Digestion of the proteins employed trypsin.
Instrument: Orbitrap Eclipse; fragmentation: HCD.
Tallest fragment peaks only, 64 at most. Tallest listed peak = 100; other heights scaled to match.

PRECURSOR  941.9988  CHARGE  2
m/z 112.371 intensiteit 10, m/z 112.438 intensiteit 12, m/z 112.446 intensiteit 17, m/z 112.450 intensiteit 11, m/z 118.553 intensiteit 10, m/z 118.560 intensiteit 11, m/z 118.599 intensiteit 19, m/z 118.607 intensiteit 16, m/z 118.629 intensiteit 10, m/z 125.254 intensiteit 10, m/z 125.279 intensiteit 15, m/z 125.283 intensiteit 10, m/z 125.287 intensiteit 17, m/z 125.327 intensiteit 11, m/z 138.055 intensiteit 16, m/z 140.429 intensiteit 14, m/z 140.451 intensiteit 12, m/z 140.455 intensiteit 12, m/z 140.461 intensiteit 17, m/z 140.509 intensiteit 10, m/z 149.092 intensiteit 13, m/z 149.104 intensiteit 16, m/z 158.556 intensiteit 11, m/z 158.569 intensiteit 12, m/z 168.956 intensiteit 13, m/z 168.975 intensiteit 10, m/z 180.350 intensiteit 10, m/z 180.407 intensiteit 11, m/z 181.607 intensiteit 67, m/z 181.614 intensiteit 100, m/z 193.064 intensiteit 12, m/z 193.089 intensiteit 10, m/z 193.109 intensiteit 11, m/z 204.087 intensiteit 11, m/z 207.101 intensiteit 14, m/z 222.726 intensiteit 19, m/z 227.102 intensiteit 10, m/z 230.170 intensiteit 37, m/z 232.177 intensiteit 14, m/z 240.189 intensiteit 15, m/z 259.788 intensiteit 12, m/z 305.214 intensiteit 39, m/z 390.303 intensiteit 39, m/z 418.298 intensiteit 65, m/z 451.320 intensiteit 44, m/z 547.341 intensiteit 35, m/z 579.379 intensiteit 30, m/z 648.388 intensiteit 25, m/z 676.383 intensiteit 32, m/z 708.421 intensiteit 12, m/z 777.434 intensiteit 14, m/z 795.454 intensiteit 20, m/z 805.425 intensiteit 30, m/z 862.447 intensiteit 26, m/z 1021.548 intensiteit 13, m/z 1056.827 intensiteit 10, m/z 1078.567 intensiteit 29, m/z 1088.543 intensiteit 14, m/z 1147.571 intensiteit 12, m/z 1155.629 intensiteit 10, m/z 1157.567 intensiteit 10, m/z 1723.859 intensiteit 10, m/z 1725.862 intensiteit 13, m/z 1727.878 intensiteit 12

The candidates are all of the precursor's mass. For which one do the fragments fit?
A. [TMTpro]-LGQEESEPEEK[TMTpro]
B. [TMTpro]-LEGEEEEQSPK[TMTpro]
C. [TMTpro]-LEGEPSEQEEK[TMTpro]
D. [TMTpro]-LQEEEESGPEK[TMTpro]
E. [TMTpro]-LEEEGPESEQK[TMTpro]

Candidate E, [TMTpro]-LEEEGPESEQK[TMTpro].

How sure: very high, 99%
Annotated peaks: 451.320: y1, 579.379: y2, 708.421: y3, 795.454: y4, 1021.548: y6, 1078.567: y7, 418.298: b1, 547.341: b2, 676.383: b3, 805.425: b4, 862.447: b5, 1088.543: b7, 1157.567: b8-H2O, 390.303: a1, 648.388: a3, 777.434: a4, 305.214: tag ion